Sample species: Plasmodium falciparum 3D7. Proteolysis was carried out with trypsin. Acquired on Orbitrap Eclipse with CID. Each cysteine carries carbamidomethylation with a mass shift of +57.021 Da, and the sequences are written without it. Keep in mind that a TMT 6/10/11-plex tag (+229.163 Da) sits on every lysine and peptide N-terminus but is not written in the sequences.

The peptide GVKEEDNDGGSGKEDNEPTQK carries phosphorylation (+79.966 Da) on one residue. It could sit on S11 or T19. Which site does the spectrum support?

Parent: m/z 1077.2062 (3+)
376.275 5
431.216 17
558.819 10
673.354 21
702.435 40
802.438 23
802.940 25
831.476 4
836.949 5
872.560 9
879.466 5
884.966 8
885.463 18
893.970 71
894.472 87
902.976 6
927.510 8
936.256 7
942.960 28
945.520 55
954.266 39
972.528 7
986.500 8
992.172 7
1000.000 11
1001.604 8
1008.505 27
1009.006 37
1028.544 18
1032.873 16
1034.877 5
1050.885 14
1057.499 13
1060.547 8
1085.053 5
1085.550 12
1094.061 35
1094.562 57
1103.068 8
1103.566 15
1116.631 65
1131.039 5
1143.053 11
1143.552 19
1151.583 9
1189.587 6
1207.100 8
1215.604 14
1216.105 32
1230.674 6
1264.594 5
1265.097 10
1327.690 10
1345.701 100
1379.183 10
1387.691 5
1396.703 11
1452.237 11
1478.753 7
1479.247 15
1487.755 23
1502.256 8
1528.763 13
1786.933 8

Localized to S11: GVKEEDNDGGS(ph)GKEDNEPTQK. Localization to S11 is in line with y4 at 702.435, y10++ at 802.438 and y6 at 945.520; localization to T19 is not.

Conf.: confident
Fragment annotation: 376.275 -> y1, 702.435 -> y4, 831.476 -> y5, 945.520 -> y6, 1060.547 -> y7, 1189.587 -> y8, 802.438 -> y10++, 942.960 -> y13++, 1057.499 -> y15++, 872.560 -> b4, 1001.604 -> b5, 1116.631 -> b6, 558.819 -> b6++, 1230.674 -> b7, 1345.701 -> b8, 673.354 -> b8++, 1143.053 -> b15++, 1264.594 -> b17++, 927.510 -> y6-H2O, 836.949 -> y11-H3PO4++, 1786.933 -> y13-H3PO4, 893.970 -> y13-H3PO4++, 1008.505 -> y15-H3PO4++, 1327.690 -> b8-H2O, 1528.763 -> b11-H3PO4, 1094.061 -> b15-H3PO4++, 1215.604 -> b17-H3PO4++, 802.940 -> y10++ M+1, 894.472 -> y13-H3PO4++ M+1, 1009.006 -> y15-H3PO4++ M+1, 1094.562 -> b15-H3PO4++ M+1, 1143.552 -> b15++ M+1, 1216.105 -> b17-H3PO4++ M+1, 1265.097 -> b17++ M+1